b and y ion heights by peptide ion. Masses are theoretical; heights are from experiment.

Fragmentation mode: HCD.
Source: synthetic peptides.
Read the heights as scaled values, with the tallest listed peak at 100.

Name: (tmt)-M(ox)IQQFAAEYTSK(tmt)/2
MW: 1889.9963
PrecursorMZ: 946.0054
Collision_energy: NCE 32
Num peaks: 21
376.276 69 y1+
377.206 77 b1+
463.308 81 y2+
490.290 34 b2+
564.355 74 y3+
618.348 33 b3+
727.419 100 y4+
746.407 33 b4+
856.461 64 y5+
893.475 30 b5+
927.498 95 y6+
964.512 23 b6+
998.536 96 y7+
1035.549 13 b7+
1145.604 77 y8+
1164.592 18 b8+
1273.663 49 y9+
1327.655 29 b9+
1401.721 47 y10+
1428.703 5 b10+
1514.805 31 y11+

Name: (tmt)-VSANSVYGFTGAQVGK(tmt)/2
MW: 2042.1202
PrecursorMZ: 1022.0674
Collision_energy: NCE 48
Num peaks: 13
329.239 100 b1+
376.276 24 y1+
416.271 86 b2+
433.297 54 y2+
487.308 44 b3+
532.366 24 y3+
601.351 73 b4+
688.383 67 b5+
731.461 4 y5+
787.451 20 b6+
889.530 2 y7+
950.514 7 b7+
1007.536 8 b8+

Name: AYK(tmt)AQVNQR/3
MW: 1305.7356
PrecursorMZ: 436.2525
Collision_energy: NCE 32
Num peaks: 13
175.119 56 y1+
235.108 15 b2+
296.686 13 b3++
303.178 4 y2+
417.220 38 y3+
516.289 95 y4+
536.825 100 y7++
592.366 49 b3+
618.357 13 y8++
644.347 45 y5+
663.403 14 b4+
715.385 49 y6+
791.461 5 b5+

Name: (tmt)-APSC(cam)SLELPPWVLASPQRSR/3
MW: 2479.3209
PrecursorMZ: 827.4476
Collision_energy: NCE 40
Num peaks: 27
175.119 28 y1+
262.151 7 y2+
301.207 53 b1+
322.185 5 y5++
398.260 4 b2+
485.292 9 b3+
507.296 3 y9++
643.363 13 y5+
645.323 22 b4+
648.862 18 y11++
697.389 49 y12++
730.395 9 y6+
732.355 58 b5+
753.931 9 y13++
801.433 17 y7+
818.452 12 y14++
845.439 36 b6+
914.517 16 y8+
918.510 5 y16++
974.481 100 b7+
1013.585 12 y9+
1087.566 43 b8+
1090.568 11 y19++
1153.612 6 b19++
1199.664 6 y10+
1296.717 17 y11+
1393.770 15 y12+

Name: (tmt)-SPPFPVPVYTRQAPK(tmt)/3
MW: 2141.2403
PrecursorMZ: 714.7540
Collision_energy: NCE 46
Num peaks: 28
237.168 3 y2++
317.202 100 b1+
376.276 38 y1+
414.255 12 b2+
414.766 2 y5++
465.290 1 y6++
473.328 92 y2+
511.308 10 b3+
544.366 18 y3+
546.822 4 y7++
596.356 2 y8++
644.882 30 y9++
658.376 45 b4+
672.424 8 y4+
694.417 3 y10++
742.943 13 y11++
755.429 3 b5+
816.477 6 y12++
828.525 2 y5+
835.467 1 b13++
854.497 6 b6+
865.004 2 y13++
913.530 5 y14++
929.573 2 y6+
1092.636 3 y7+
1191.705 1 y8+
1288.757 13 y9+
1484.879 3 y11+

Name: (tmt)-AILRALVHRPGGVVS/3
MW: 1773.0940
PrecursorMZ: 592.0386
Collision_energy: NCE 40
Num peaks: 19
106.050 29 y1+
205.118 36 y2+
301.207 57 b1+
342.242 100 b4++
377.760 14 b5++
414.291 82 b2+
434.303 14 b6++
483.837 23 b7++
515.282 27 y6+
527.375 59 b3+
552.366 73 b8++
671.383 29 y7+
735.965 14 b12++
808.442 95 y8+
907.511 30 y9+
966.666 9 b7+
1020.595 18 y10+
1091.632 41 y11+
1103.725 9 b8+

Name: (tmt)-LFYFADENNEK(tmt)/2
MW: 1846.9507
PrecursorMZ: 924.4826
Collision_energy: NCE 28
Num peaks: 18
343.254 100 b1+
376.276 55 y1+
490.323 70 b2+
505.318 16 y2+
619.361 17 y3+
653.386 57 b3+
733.404 28 y4+
800.454 45 b4+
862.447 85 y5+
871.492 26 b5+
977.474 32 y6+
986.518 84 b6+
1048.511 47 y7+
1115.561 15 b7+
1195.579 48 y8+
1358.643 40 y9+
1472.690 23 b10+
1505.711 45 y10+

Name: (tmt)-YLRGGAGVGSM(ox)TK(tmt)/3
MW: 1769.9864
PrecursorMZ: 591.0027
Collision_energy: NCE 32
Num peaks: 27
312.683 14 y3++
331.713 31 b3++
356.199 14 y4++
360.224 6 b4++
376.276 100 y1+
384.710 14 y5++
388.734 6 b5++
393.234 14 b1+
424.253 6 b6++
434.244 8 y6++
452.764 14 b7++
462.755 8 y7++
477.323 92 y2+
502.298 41 b8++
506.318 6 b2+
530.809 29 b9++
574.325 51 b10++
624.359 16 y3+
633.345 4 y11++
647.842 18 b11++
689.887 10 y12++
698.366 6 b12++
711.391 8 y4+
768.412 29 y5+
904.520 4 b7+
1003.589 6 b8+
1060.610 4 b9+